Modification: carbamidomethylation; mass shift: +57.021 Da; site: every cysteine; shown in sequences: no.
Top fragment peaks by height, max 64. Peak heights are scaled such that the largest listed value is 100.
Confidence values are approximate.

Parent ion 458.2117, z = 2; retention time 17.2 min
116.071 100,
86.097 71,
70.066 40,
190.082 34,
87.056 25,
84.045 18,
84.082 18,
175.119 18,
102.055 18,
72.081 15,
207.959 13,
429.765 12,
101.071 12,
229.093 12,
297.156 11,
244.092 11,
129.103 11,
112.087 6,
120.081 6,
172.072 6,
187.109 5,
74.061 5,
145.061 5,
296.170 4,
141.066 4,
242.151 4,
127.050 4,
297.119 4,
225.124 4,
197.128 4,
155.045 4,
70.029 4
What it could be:
  GNGIGSNEAP [90%]
Molecular formula: C36H58N12O16
Calculated mass: 914.4094 Da
Precursor error: -0.6 ppm
Share of listed intensity explained: 63%
Bond coverage: 4 of 9
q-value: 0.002
Protein: Tripartite motif-containing protein 29 (TRIM29, Q14134)
Protein positions: 579-588
Residues the ladder does not order: G1-N2, I4-E8
Peaks accounted for: 116.071 [y1] | 187.109 [y2] | 172.072 [b2] | 229.093 [b3] | 155.045 [b2-NH3] | 127.050 [internal GS-H2O] | 145.061 [internal GS] | 244.092 [internal NE] | 70.066 [imm. P] | 84.045 [imm. E-H2O] | 86.097 [imm. L/I] | 87.056 [imm. N] | 102.055 [imm. E]

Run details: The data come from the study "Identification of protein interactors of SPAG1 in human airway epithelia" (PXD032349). The origin of the sample is Homo sapiens. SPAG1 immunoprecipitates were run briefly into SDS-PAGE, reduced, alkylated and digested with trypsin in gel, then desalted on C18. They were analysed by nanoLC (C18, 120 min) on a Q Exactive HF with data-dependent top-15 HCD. The protein sample was treated with trypsin for digestion. Which instrument and fragmentation? Q Exactive HF and HCD.